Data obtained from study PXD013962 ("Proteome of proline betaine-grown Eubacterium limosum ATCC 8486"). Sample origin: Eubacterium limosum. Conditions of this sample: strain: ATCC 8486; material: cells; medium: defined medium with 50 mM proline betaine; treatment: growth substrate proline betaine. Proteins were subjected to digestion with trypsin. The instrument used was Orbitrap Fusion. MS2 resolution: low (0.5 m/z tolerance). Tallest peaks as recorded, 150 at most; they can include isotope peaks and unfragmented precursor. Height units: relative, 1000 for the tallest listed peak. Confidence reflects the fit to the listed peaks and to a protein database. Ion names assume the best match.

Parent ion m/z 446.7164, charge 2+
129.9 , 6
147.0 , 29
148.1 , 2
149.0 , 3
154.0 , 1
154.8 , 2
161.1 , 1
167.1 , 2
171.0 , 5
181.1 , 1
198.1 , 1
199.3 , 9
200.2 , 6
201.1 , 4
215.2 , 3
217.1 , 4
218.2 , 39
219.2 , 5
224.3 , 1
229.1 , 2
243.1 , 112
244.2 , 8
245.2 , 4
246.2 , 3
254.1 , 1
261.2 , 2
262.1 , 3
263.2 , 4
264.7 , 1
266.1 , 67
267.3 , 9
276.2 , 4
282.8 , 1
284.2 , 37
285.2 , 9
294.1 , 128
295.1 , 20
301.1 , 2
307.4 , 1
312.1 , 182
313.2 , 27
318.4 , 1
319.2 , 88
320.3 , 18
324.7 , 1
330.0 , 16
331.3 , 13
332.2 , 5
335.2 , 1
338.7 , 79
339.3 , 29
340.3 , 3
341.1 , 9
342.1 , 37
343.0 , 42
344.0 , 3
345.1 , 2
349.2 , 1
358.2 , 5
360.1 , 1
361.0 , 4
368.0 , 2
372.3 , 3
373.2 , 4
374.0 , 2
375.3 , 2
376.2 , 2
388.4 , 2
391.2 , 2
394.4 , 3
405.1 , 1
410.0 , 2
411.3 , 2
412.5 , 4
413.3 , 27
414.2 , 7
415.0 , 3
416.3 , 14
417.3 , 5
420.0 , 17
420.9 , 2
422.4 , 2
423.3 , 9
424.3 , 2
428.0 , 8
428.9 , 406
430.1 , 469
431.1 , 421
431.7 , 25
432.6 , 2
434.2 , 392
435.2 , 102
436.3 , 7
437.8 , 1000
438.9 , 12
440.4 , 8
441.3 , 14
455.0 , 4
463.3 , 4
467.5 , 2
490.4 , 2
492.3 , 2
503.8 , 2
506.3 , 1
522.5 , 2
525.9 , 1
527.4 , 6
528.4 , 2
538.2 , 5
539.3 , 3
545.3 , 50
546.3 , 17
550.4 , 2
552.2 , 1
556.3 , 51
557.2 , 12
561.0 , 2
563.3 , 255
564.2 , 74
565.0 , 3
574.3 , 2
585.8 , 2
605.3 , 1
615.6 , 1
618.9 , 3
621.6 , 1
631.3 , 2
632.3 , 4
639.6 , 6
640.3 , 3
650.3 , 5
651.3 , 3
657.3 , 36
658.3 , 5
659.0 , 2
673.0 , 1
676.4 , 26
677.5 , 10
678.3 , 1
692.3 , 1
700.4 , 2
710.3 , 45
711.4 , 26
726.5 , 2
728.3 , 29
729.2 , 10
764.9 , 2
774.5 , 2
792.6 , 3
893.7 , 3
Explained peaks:
| m/z | ion |
|---|---|
| 147.0 | y1 |
| 218.2 | y2 |
| 312.1 | b3-H2O |
| 319.2 | y3 |
| 338.7 | y6++ |
| 434.2 | y4 |
| 435.2 | y4 13C |
| 437.8 | precursor-H2O++ |
| 545.3 | y5-H2O |
| 546.3 | y5-H2O 13C |
| 556.3 | b5-H2O |
| 557.2 | b5-H2O 13C |
| 563.3 | y5 |
| 564.2 | y5 13C |
| 657.3 | b6-H2O |
| 658.3 | b6-H2O 13C |
| 676.4 | y6 |
| 677.5 | y6 13C |
| 728.3 | b7-H2O |
| 729.2 | b7-H2O 13C |
Candidates:
1. ESIEDTAK: 99%
Modified residues: none; Theoretical neutral mass: 891.4185 Da; Bonds covered: 6 of 7; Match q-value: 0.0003; Measured neutral mass: 891.418 Da